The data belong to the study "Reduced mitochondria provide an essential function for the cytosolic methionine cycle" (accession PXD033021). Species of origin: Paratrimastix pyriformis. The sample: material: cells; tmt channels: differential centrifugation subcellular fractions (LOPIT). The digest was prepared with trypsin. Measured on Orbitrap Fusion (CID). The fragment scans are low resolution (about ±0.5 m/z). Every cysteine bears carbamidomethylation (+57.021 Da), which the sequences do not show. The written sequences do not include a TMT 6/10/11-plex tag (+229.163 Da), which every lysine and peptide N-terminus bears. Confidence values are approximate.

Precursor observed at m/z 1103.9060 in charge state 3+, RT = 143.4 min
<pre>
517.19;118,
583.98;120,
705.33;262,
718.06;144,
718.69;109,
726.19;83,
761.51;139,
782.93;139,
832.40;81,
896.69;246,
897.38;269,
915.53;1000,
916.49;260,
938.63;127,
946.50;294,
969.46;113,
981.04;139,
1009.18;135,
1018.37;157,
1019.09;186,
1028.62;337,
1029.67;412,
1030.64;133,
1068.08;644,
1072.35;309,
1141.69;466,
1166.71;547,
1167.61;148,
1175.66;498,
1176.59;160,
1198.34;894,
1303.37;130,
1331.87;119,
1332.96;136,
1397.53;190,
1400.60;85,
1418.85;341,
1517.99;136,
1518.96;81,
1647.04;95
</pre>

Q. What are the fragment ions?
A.
705.33 → y6
915.53 → y8
1028.62 → y9
1175.66 → y10
1331.87 → y12
1418.85 → y13
1517.99 → y14
1647.04 → y15
1072.35 → y20++
1397.53 → y26++
517.19 → b3
1029.67 → b8
1166.71 → b9
583.98 → b9++
718.69 → b12++
782.93 → b13++
832.40 → b14++
946.50 → b16++
1018.37 → b18++
1068.08 → b19++
1198.34 → b21++
1303.37 → b23++
981.04 → b17-H2O++
897.38 → b15++ or y8-H2O
1030.64 → b8 isotope
1167.61 → b9 isotope
1176.59 → y10 isotope
1518.96 → y14 isotope

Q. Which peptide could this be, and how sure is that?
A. GDDLTGQLHPGDEVEVSGVFLPLPQTGFR
ID confidence: 99%

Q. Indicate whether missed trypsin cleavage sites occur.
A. None were missed.

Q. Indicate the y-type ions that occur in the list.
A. y6, y8, y9, y10, y12, y13, y14, y15, y20 and y26.

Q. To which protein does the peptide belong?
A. DNA helicase (PAPYR_6963, A0ABQ8UJ77), residues 198 to 226.